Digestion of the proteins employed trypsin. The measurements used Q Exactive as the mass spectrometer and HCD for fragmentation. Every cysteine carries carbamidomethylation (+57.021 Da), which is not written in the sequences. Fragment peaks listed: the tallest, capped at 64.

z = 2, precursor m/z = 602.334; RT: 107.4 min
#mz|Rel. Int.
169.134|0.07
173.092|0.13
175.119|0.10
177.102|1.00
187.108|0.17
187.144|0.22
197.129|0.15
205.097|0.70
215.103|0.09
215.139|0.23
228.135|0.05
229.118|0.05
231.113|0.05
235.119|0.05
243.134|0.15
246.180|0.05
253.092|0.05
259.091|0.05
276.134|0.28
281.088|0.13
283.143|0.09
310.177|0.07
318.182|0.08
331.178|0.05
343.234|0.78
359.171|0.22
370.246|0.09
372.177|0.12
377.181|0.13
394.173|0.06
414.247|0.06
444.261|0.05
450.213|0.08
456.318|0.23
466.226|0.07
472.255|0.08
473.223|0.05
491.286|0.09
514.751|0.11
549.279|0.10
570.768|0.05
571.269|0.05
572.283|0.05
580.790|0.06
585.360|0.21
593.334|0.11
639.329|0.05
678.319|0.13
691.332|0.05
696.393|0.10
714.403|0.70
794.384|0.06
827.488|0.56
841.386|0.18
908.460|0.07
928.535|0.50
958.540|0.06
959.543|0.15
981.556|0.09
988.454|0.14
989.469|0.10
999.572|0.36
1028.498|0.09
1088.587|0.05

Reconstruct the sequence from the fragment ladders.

The precursor at m/z 602.334 with charge 2+ has a neutral mass of 1202.653 Da.

y series read C-terminus first; origin at water plus a proton (19.018):
y2 246.180: +227.162 = tentatively K + V, order unknown
y3 343.234: +97.054 = P
y4 456.318: +113.084 = L/I
y5 585.360: +129.042 = E
y6 714.403: +129.043 = E
y7 827.488: +113.085 = L/I
y8 928.535: +101.047 = T
y9 999.572: +71.037 = A
Final y -> MH+: 204.09 = tentatively F + G, order unknown

b series, N-terminal end first, starting from the mass of a proton (1.007):
b2 205.097: +204.090 = tentatively F + G, order unknown
b3 276.134: +71.037 = A
b4 377.181: +101.047 = T

These singly charged ions give only part of the sequence: [204.090 Da]ATLEELP[227.162 Da]. L is written for L/I.

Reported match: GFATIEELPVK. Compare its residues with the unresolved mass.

Gap 204.090 -> GF (204.090)
Gap 227.162 -> VK (227.163)
Total: 1202.655 Da calculated, 1202.653 Da from the precursor.

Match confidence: very strong
Annotated peaks: 169.134 int PV-CO, 173.092 int AT, 177.102 a2, 187.144 int TI-CO, 197.129 int PV, 205.097 b2, 215.139 int TI, 243.134 int IE, 246.180 y2, 259.091 int EE, 276.134 b3, 343.234 y3, 359.171 b4-H2O, 372.177 int IEE, 377.181 b4, 414.247 y7++, 456.318 y4, 472.255 b5-H2O, 473.223 int TIEE, 491.286 y9-H2O++, 585.360 y5, 593.334 precursor-H2O++, 696.393 y6-H2O, 714.403 y6, 827.488 y7, 928.535 y8, 981.556 y9-H2O, 999.572 y9